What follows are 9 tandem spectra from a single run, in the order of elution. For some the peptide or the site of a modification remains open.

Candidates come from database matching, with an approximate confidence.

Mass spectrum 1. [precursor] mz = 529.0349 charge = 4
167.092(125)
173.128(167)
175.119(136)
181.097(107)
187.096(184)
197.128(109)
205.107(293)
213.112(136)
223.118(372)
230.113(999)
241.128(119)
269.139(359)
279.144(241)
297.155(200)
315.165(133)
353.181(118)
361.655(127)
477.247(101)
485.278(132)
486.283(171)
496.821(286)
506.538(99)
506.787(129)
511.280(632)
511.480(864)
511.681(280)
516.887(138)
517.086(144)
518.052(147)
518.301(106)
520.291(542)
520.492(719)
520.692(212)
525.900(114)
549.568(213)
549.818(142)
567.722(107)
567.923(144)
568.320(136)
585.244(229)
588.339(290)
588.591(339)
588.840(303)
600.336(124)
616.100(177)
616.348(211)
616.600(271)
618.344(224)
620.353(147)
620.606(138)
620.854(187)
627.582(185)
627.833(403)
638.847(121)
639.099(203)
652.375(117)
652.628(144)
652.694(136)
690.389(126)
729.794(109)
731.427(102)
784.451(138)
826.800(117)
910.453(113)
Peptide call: KAHVM[Oxidation]EIQLNGGSIEDKVK via the M+1 peak 45%
Observed mass: 2112.110 Da (M+1 peak)
Ions assigned: 477.247 b8++ | 600.336 y5-H2O+ | 618.344 y5+ | 731.427 y6+

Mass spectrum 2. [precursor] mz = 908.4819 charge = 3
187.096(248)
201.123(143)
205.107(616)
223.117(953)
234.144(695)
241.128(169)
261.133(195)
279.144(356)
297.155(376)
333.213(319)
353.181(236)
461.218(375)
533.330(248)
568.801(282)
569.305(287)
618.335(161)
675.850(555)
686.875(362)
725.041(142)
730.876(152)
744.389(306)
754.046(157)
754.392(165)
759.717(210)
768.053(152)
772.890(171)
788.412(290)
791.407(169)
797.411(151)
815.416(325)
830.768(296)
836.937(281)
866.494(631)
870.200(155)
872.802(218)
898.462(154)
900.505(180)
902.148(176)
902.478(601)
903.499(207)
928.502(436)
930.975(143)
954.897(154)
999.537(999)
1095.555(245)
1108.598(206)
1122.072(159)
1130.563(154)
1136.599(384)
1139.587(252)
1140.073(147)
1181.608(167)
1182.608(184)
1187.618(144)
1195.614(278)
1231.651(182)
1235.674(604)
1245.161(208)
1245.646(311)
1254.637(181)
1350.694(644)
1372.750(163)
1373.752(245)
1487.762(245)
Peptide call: NIRNMSVIAHVDHGKSTLTDSLVSK via the M+1 peak 99%
Share of listed intensity explained: 53%
Bond coverage: 13 of 24
Protein match: Eukaryotic translation elongation factor 2 (eEF2, P13060)
Observed mass: 2722.424 Da (M+1 peak)
Order not fixed by the main ion series: N1-V7, S16-T17, L18-D20, S21-L22, S24-K25
Ions assigned: 201.123 int. SL | 234.144 y2+ | 241.128 b4-NH3++ | 333.213 y3+ | 533.330 y5+ | 568.801 b10++ | 569.305 b10++ 13C | 618.335 b11++ | 675.850 b12++ | 686.875 y13++ | 772.890 b14++ | 797.411 b7-H2O+ | 815.416 b7+ | 836.937 b15++ | 900.505 a8+ | 902.148 parent-H2O+++ | 902.478 parent-NH3+++ | 928.502 b8+ | 930.975 b17++ | 999.537 b9+ | 1095.555 b20++ | 1108.598 a10+ | 1130.563 b21-NH3++ | 1136.599 b10+ | 1195.614 b22++ | 1235.674 b11+ | 1350.694 b12+ | 1372.750 y13+ | 1373.752 y13+ 13C | 1487.762 b13+

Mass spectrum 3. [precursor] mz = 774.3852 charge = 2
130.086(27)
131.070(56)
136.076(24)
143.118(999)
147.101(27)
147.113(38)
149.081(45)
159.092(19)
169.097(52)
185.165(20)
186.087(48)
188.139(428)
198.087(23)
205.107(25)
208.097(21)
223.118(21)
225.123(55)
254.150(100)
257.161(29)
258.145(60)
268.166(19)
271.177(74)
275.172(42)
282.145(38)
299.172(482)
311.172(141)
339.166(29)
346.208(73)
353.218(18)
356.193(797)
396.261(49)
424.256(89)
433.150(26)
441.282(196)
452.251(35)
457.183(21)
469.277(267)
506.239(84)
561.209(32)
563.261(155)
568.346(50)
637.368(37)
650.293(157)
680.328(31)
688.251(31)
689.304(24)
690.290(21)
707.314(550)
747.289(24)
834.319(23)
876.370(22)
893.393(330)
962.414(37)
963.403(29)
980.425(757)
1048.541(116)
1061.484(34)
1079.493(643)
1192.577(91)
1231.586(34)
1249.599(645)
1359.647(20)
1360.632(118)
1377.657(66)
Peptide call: [Carbamidomethyl]-LQGIVSWGSGC[Carbamidomethyl]AQK 75%
Observed mass: 1546.756 Da
Ions assigned: 130.086 y1-NH3+ | 143.118 a1+ | 147.113 y1+ | 159.092 imm. W | 186.087 int. QG | 257.161 y2-H2O+ | 258.145 y2-NH3+ | 271.177 a2+ | 275.172 y2+ | 282.145 b2-NH3+ | 299.172 b2+ | 339.166 b3-NH3+ | 346.208 y3+ | 356.193 b3+ | 441.282 a4+ | 452.251 b4-NH3+ | 469.277 b4+ | 506.239 y4+ | 563.261 y5+ | 568.346 b5+ | 637.368 b6-H2O+ | 650.293 y6+ | 680.328 y13-H2O++ | 689.304 y7-H2O+ | 690.290 y7-NH3+ | 707.314 y7+ | 876.370 y8-NH3+ | 893.393 y8+ | 962.414 y9-H2O+ | 963.403 y9-NH3+ | 980.425 y9+ | 1061.484 y10-H2O+ | 1079.493 y10+ | 1192.577 y11+ | 1231.586 y12-H2O+ | 1249.599 y12+ | 1359.647 y13-H2O+ | 1360.632 y13-NH3+ | 1377.657 y13+

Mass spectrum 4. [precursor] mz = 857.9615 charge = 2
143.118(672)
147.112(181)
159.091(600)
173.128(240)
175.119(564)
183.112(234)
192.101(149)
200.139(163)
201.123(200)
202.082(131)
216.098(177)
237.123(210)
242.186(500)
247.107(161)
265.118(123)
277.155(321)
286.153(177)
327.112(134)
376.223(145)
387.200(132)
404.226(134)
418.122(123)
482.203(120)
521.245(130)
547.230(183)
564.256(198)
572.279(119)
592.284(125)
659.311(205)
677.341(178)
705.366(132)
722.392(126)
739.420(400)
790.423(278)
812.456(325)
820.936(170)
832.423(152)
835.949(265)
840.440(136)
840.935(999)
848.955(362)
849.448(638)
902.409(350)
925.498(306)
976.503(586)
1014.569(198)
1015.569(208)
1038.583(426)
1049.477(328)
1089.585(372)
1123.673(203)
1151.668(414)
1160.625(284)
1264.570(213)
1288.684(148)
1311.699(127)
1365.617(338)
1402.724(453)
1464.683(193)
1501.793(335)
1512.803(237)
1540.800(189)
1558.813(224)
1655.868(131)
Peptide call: [Carbamidomethyl]-RVNQAIWLLC[Carbamidomethyl]TGAR 55%; [Carbamidomethyl]-RVNQAIWLIC[Carbamidomethyl]TGAR 20%
These differ only by I and L, which have the same mass.
Observed mass: 1713.908 Da
Ions assigned, taking the likeliest candidate: 159.091 imm. W | 175.119 y1+ | 286.153 y3-NH3+ | 387.200 y4-NH3+ | 404.226 y4+ | 547.230 y5-NH3+ | 564.256 y5+ | 677.341 y6+ | 722.392 b6-NH3+ | 739.420 b6+ | 790.423 y7+ | 848.955 parent-H2O++ | 849.448 parent-NH3++ | 925.498 b7+ | 976.503 y8+ | 1038.583 b8+ | 1089.585 y9+ | 1123.673 a9+ | 1151.668 b9+ | 1160.625 y10+ | 1288.684 y11+ | 1311.699 b10+ | 1402.724 y12+ | 1501.793 y13+ | 1512.803 a13+ | 1540.800 b13+

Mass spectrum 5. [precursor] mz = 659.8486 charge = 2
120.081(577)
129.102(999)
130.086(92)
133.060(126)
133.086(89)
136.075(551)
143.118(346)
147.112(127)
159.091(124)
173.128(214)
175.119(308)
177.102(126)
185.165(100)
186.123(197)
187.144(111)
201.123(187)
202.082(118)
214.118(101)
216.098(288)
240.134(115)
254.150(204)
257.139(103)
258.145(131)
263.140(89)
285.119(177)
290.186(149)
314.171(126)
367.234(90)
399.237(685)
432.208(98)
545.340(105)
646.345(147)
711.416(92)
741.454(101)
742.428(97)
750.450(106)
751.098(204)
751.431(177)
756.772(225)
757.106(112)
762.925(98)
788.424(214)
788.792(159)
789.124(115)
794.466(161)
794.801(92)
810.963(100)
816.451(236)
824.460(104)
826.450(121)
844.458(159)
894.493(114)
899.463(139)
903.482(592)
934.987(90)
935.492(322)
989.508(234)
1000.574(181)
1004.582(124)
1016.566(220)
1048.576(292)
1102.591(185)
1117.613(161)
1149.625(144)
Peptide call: NSTISGIWVWR 99%
Share of listed intensity explained: 17%
Bond coverage: 6 of 10
Protein match: Elongation factor 1-gamma (eEF1gamma, Q9NJH0)
Observed mass: 1317.683 Da
Order not fixed by the main ion series: N1-S2, G6-I7, W8-W10
Ions assigned: 159.091 imm. W | 175.119 y1+ | 202.082 b2+ | 285.119 b3-H2O+ | 646.345 y4+ | 816.451 y6+ | 903.482 y7+ | 1016.566 y8+ | 1117.613 y9+

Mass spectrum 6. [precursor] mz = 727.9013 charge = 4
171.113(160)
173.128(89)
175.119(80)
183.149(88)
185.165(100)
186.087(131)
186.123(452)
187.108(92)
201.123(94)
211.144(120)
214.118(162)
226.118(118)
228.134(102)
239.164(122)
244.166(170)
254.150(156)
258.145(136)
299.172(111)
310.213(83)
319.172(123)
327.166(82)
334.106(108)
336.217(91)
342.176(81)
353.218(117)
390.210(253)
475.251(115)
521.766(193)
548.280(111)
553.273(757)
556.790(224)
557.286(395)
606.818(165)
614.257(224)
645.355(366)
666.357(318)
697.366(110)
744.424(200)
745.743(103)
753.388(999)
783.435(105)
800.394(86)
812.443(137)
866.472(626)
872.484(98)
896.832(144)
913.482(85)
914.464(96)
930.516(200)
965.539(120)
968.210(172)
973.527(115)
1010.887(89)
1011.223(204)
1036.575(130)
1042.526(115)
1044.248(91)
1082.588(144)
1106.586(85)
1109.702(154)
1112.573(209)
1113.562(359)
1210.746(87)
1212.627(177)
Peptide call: [Carbamidomethyl]-GVQAANVLLTRIAQVSEQTQVGLAEQK 40%
Observed mass: 2907.576 Da
Ions assigned: 186.123 a2+ | 214.118 b2+ | 258.145 y2-NH3+ | 342.176 b3+ | 475.251 y4+ | 606.818 y11-H2O++ | 645.355 y6+ | 697.366 b7+ | 744.424 y7+ | 872.484 y8+ | 973.527 y9+ | 1212.627 y11-H2O+

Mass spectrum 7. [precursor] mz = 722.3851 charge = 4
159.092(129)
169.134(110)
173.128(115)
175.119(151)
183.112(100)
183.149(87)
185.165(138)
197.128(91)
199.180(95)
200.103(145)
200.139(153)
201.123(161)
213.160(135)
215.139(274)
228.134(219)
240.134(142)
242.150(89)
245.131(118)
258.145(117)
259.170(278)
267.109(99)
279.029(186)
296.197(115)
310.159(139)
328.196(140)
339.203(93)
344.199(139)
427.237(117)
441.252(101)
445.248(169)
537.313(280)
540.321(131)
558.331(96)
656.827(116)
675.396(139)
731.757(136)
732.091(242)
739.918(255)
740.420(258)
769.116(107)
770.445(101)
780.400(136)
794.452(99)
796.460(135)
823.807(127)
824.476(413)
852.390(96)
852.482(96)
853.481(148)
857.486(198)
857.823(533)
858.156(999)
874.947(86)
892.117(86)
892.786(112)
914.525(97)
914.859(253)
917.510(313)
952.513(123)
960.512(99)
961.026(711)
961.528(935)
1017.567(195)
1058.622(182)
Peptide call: INFDASGFISGANIETYLLEKSRAIR via the M+1 peak 90%
Share of listed intensity explained: 34%
Bond coverage: 9 of 25
Observed mass: 2885.511 Da (M+1 peak)
Order not fixed by the main ion series: I1-N2, F3-F8, G11-A12, T16-I25
Ions assigned: 175.119 y1+ | 200.139 a2+ | 228.134 b2+ | 240.134 int. ISG-H2O | 258.145 int. ISG | 675.396 y11++ | 739.918 y12++ | 740.420 y12++ 13C | 796.460 y13++ | 852.390 b8+ | 853.481 y14++ | 917.510 y16++ | 952.513 y17-NH3++ | 961.026 y17++ | 961.528 y17++ 13C | 1017.567 y18++

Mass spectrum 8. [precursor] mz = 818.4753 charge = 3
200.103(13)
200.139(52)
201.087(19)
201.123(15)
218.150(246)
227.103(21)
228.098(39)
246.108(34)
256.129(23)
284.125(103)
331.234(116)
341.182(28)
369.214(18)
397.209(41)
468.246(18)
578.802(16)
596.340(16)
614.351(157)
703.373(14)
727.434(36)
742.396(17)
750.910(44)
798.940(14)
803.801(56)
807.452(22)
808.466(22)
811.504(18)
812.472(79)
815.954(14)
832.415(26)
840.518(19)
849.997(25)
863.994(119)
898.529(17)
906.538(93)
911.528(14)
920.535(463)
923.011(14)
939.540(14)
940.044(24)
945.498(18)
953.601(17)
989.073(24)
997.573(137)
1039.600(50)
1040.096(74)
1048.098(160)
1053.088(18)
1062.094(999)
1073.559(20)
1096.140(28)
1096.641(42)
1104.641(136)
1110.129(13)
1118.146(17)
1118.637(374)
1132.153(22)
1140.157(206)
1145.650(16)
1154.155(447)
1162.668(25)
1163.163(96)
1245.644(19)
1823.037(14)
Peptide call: [Carbamidomethyl]-STITSREIQTAVRLLLPGELAK 65%
Observed mass: 2452.404 Da
Ions assigned: 200.139 y2-H2O+ | 201.123 y2-NH3+ | 218.150 y2+ | 228.098 b2-H2O+ | 246.108 b2+ | 284.125 int. PGE | 331.234 y3+ | 341.182 b3-H2O+ | 397.209 int. LPGE | 468.246 int. PGELA | 578.802 b10-H2O++ | 596.340 y6-H2O+ | 614.351 y6+ | 703.373 b6+ | 727.434 y7+ | 742.396 b13-NH3++ | 750.910 b13++ | 798.940 b14-NH3++ | 807.452 b14++ | 811.504 y15++ | 812.472 parent-H2O+++ | 832.415 b7+ | 840.518 y8+ | 863.994 b15++ | 911.528 b16-H2O++ | 920.535 b16++ | 945.498 b8+ | 953.601 y9+ | 997.573 b18++ | 1039.600 y19-NH3++ | 1040.096 y19-NH3++ 13C | 1053.088 b19-H2O++ | 1062.094 b19++ | 1073.559 b9+ | 1096.140 y20-NH3++ | 1096.641 y20-NH3++ 13C | 1110.129 b20-NH3++ | 1118.637 b20++ | 1145.650 b21-NH3++ | 1154.155 b21++ | 1245.644 b11+ | 1823.037 b16-NH3+

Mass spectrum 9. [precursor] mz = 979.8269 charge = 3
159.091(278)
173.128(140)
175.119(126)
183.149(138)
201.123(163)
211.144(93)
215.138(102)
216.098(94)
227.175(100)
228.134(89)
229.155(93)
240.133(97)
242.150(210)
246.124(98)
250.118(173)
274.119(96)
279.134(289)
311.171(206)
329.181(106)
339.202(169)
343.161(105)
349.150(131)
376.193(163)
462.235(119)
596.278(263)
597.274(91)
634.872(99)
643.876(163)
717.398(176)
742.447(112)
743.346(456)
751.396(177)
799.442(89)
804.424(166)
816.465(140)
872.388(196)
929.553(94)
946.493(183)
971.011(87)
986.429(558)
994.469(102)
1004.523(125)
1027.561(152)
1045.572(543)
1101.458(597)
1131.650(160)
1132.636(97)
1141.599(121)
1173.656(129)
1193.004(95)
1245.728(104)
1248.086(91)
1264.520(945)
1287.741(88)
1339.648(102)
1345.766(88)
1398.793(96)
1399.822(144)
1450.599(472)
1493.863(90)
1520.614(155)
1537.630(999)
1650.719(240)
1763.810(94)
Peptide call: AGISLNDKFVKLISWYDNEFGYSNR via the M+1 peak 99%
Share of listed intensity explained: 68%
Bond coverage: 16 of 24
Observed mass: 2936.459 Da (M+1 peak)
Order not fixed by the main ion series: A1-I3, L5-F9, G21-Y22, S23-N24
Ions assigned: 159.091 imm. W | 173.128 int. IS-CO | 175.119 y1+ | 201.123 int. IS | 227.175 int. LI | 228.134 int. LN | 242.150 b3+ | 246.124 int. SW-CO | 274.119 int. SW | 311.171 b4-H2O+ | 329.181 b4+ | 343.161 int. LND | 376.193 y3+ | 596.278 y5+ | 634.872 b12-H2O++ | 643.876 b12++ | 743.346 y6+ | 872.388 y7+ | 946.493 b9+ | 986.429 y8+ | 1027.561 b10-H2O+ | 1045.572 b10+ | 1101.458 y9+ | 1173.656 b11+ | 1264.520 y10+ | 1339.648 y22-NH3++ | 1399.822 b13+ | 1450.599 y11+ | 1520.614 y12-NH3+ | 1537.630 y12+ | 1650.719 y13+ | 1763.810 y14+

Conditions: Sample species: Drosophila melanogaster. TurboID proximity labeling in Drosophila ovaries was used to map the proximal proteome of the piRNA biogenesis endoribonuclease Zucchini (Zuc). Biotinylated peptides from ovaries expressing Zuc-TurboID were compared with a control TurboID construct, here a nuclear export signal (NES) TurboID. Ovaries lysed in SDS, acetone precipitated, urea denatured, reduced, alkylated, trypsin digested; biotinylated peptides enriched on streptavidin beads and eluted with acetonitrile/TFA; label-free LC-MS/MS on Orbitrap Eclipse. Experimental condition: material: ovary; genotype: transgenic Zucchini-TurboID; treatment: bait: Zucchini-TurboID; extract: streptavidin-enriched biotinylated peptides. The protease here was trypsin. Run on Orbitrap Eclipse, fragmented with HCD.